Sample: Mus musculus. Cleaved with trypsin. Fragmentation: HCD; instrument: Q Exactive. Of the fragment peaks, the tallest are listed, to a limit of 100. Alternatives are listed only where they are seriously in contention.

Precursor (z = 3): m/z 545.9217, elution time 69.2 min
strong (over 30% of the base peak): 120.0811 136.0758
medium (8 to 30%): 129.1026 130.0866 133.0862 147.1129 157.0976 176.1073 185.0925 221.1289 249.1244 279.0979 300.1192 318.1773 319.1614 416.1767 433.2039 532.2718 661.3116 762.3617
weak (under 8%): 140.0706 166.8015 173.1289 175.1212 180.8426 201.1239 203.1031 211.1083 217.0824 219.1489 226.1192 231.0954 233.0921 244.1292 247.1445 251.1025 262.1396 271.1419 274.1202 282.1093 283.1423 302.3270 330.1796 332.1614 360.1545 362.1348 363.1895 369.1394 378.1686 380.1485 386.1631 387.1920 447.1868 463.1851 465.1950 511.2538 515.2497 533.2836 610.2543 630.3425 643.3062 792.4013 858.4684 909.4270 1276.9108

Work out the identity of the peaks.
147.11 → y1 +K
262.14 → y2 +D
319.16 → y3 +G
433.20 → y4 +N
532.27 → y5 +V
661.31 → y6 +E
762.36 → y7 +T
909.43 → y8 +F
279.10 → b2 +YD
380.15 → b3 +T
129.10 → y1-H2O
130.09 → y1-NH3
244.13 → y2-H2O
416.18 → y4-NH3
515.25 → y5-NH3
643.31 → y6-H2O
362.13 → b3-H2O
463.19 → b4-H2O
610.25 → b5-H2O
251.10 → a2
185.09 → int(TT-H2O)
203.10 → int(TT)
217.08 → int(DT)
219.15 → int(FV-CO)
221.13 → int(TF-CO)
231.10 → int(TE)
247.14 → int(FV)
249.12 → int(TF)
271.14 → int(VNG)
360.15 → int(FTE-H2O)
378.17 → int(FTE)
465.20 → int(DTTF)
120.08 → immonium F
136.08 → immonium Y

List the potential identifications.
YDTTFVFTEVNGDK
How sure: confident
Runners-up: none